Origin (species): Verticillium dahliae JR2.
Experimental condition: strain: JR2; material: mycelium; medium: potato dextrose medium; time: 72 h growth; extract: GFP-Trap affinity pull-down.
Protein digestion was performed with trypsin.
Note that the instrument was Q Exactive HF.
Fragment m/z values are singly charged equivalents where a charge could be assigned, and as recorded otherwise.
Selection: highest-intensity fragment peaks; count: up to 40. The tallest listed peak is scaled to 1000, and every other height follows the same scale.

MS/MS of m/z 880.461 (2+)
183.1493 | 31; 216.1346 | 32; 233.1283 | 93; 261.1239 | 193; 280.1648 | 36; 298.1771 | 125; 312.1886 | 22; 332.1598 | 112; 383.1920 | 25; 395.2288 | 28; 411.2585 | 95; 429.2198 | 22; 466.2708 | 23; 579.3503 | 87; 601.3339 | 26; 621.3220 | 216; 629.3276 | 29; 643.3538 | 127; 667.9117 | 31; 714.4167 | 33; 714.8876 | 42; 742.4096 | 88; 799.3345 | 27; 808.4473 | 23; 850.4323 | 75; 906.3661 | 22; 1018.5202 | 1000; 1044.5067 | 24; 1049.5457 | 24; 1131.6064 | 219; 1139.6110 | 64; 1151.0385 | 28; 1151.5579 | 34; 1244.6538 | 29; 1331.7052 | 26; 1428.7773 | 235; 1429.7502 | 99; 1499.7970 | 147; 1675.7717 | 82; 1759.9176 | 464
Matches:
1. YPAPSILPAGATPETFK	strong, 90%
Mods: none
Theoretical neutral mass: 1758.9192 Da
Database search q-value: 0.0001
Protein: Large ribosomal subunit protein mL59 domain-containing protein (BJF96_g4734, A0A2J8F0F5)
Location: 25-41
Protein's organism: Verticillium dahliae
Neutral mass: 1758.907 Da
Labelled peaks:
m/z 395.2288: y3
m/z 621.3220: y5
m/z 850.4323: y8
m/z 1018.5202: y10
m/z 1131.6064: y11
m/z 1331.7052: y13
m/z 1428.7773: y14
m/z 714.8876: y14(2+)
m/z 1499.7970: y15
m/z 261.1239: b2
m/z 332.1598: b3
m/z 429.2198: b4
m/z 629.3276: b6
m/z 742.4096: b7
m/z 1139.6110: b12
m/z 233.1283: a2
m/z 601.3339: a6
m/z 714.4167: a7
m/z 1759.9176: prec
m/z 280.1648: int. PSI-H2O
m/z 298.1771: int. PSI
m/z 411.2585: int. PSIL
m/z 579.3503: int. PAPSIL